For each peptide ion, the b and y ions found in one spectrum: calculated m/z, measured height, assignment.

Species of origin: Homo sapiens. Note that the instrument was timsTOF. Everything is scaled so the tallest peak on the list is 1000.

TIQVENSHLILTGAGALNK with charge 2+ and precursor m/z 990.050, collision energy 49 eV
261.156 -> 436 y2
343.198 -> 1000 b3
374.240 -> 588 y3
442.266 -> 497 b4
502.298 -> 121 y5
571.309 -> 333 b5
630.357 -> 661 y7
685.352 -> 358 b6
731.405 -> 333 y8
772.384 -> 267 b7
844.489 -> 788 y9
909.442 -> 388 b8
957.573 -> 376 y10
1070.657 -> 109 y11
1135.611 -> 315 b10
1207.716 -> 394 y12
1248.695 -> 309 b11
1537.833 -> 133 y15

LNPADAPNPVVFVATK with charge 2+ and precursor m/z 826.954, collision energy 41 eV
228.134 -> 359 b2
319.198 -> 277 y3
325.187 -> 337 b3
396.224 -> 261 b4
418.266 -> 929 y4
511.251 -> 571 b5
565.334 -> 234 y5
582.288 -> 380 b6
664.403 -> 505 y6
679.341 -> 625 b7
763.471 -> 114 y7
793.384 -> 120 b8
860.524 -> 658 y8
974.567 -> 484 y9
1071.620 -> 1000 y10
1142.657 -> 359 y11
1257.684 -> 429 y12
1328.721 -> 98 y13
1425.774 -> 310 y14

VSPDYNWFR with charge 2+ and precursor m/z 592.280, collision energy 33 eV
322.187 -> 480 y2
508.267 -> 576 y3
622.310 -> 254 y4
676.294 -> 198 b6
785.373 -> 599 y5
900.400 -> 1000 y6
997.453 -> 220 y7
1084.485 -> 277 y8

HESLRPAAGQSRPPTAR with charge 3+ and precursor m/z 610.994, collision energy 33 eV
392.725 -> 838 y7(2+)
524.270 -> 1000 b10(2+)
541.309 -> 992 y5
604.828 -> 431 y12(2+)
623.326 -> 454 b5
645.837 -> 969 b12(2+)
682.879 -> 146 y13(2+)
694.363 -> 238 b13(2+)
782.937 -> 800 y15(2+)
791.416 -> 192 b7
828.932 -> 916 b16(2+)
847.458 -> 338 y16(2+)
1111.597 -> 485 y11
1208.649 -> 523 y12

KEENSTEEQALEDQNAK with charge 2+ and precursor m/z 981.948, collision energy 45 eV
218.150 -> 1000 y2
387.187 -> 959 b3
501.230 -> 541 b4
817.405 -> 122 y7
818.353 -> 662 b7
888.442 -> 811 y8
1375.634 -> 595 y12

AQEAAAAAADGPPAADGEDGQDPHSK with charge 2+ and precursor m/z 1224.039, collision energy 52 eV
400.183 -> 635 b4
468.257 -> 812 y4
542.257 -> 977 b6
583.283 -> 306 y5
768.363 -> 553 y7
883.390 -> 1000 y8

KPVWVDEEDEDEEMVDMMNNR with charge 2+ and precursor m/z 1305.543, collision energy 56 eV
325.223 -> 584 b3
511.303 -> 528 b4
534.245 -> 704 y4
610.371 -> 816 b5
665.286 -> 1000 y5
983.483 -> 376 b8
1098.510 -> 296 b9

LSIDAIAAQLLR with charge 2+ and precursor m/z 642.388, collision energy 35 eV
201.123 -> 127 b2
288.203 -> 142 y2
314.207 -> 76 b3
401.287 -> 193 y3
429.234 -> 167 b4
500.271 -> 200 b5
529.346 -> 175 y4
600.383 -> 1000 y5
613.356 -> 327 b6
671.420 -> 887 y6
755.430 -> 265 b8
784.504 -> 371 y7
855.541 -> 236 y8
970.568 -> 302 y9
996.572 -> 171 b10
1083.652 -> 91 y10
1170.684 -> 291 y11

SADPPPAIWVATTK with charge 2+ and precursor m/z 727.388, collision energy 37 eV
274.103 -> 320 b3
371.156 -> 267 b4
420.245 -> 1000 y4
468.209 -> 687 b5
705.393 -> 493 y6
749.383 -> 586 b8
818.477 -> 253 y7
889.514 -> 440 y8
986.567 -> 460 y9
1083.620 -> 733 y10
1180.672 -> 147 y11

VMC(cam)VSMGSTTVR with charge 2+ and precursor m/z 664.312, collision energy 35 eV
391.147 -> 265 b3
476.283 -> 227 y4
563.315 -> 219 y5
620.336 -> 177 y6
751.377 -> 244 y7
838.409 -> 1000 y8
937.477 -> 219 y9
1097.508 -> 277 y10